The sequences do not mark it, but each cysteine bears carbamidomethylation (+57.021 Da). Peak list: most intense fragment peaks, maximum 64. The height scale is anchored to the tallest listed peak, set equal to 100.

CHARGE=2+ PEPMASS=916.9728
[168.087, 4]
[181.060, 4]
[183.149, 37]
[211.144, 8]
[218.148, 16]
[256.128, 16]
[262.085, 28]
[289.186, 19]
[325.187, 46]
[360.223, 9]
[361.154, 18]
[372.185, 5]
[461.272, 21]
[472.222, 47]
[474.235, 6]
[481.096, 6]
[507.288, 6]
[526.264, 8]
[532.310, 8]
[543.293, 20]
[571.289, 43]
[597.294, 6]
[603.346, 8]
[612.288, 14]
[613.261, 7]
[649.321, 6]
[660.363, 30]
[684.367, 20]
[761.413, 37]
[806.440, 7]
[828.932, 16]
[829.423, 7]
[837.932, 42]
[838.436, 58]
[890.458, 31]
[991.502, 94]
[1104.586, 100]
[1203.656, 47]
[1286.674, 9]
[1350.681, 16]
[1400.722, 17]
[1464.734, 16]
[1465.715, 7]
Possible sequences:
1) SAPLNM[+15.9949]VITETGAATAAAK | 99%
Matched intensity: 87%
Species: Pseudomonas aeruginosa
Order taken from the database: S1-A2, A18-K19
Fragment matches:
1104.59 y12
991.50 y11
838.44 y17^2 iso1
1203.66 y13
472.22 int(PLNM[+15.9949])
325.19 int(PLN)
571.29 int(PLNM[+15.9949]V)
837.93 y17^2
761.41 y9
183.15 int(PL-CO)
890.46 y10
660.36 y8
262.09 int(NM[+15.9949])
461.27 y5
289.19 y3
361.15 int(NM[+15.9949]V)
828.93 y17-H2O^2
1350.68 y14
1464.73 y15
256.13 b3
218.15 y2
612.29 b6-H2O
360.22 y4
603.35 y7
532.31 y6
211.14 int(PL)
613.26 b6-NH3
829.42 y17-NH3^2
474.24 int(LNM[+15.9949]V)

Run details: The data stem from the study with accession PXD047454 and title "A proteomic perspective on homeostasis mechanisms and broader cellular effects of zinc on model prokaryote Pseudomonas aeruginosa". Material from Pseudomonas aeruginosa PAO1 was analysed. Cell pellets lysed in HEPES/SDS, benzonase, DTT/iodoacetamide, magnetic bead (SP3-like) clean-up, trypsin digestion; C18 nanoLC 240-min gradient on Q Exactive, DDA top10 and DIA 24 m/z windows. Recorded for this sample: material: cells; medium: M9 minimal medium; time: 16 h (mid-log phase). Cleaved with trypsin. Mass spectrometer: Q Exactive.